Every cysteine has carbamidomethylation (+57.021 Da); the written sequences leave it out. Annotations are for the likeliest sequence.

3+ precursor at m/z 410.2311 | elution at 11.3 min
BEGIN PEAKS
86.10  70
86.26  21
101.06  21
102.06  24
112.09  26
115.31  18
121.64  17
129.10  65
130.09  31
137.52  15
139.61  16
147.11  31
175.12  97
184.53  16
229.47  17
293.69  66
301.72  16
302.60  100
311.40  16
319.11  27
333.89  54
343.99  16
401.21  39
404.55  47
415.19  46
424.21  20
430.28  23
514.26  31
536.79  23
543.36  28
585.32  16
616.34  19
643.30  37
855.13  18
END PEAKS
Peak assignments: 175.12 is y(1) | 293.69 is y(5)^2+ | 536.79 is y(9)^2+ | 415.19 is b(3) | 514.26 is b(4) | 643.30 is b(5) | 404.55 is prec-NH3^3+ | 86.10 is immonium L/I | 102.06 is immonium E | 112.09 is immonium R-NH3
Candidate sequences:
1. REEVEAALRR	confident, 98%
Modifications: none
Theoretical neutral mass: 1227.6684 Da
Explained intensity: 41%
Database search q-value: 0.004
Protein: 6-methylsalicylate decarboxylase (ASPBRDRAFT_35316, A0A1L9U3N5)
Precursor neutral mass: 1227.671 Da
Order not shown by the fragments: A6-R9

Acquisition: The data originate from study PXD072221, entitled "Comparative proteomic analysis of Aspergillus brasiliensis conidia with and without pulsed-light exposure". The biological source of the sample is Aspergillus brasiliensis CBS 101740. Sample details: strain: CBS 101740; material: conidia; treatment: untreated control; dose: 0 J/cm2. Protease used: trypsin. Acquisition was done on Q Exactive HF.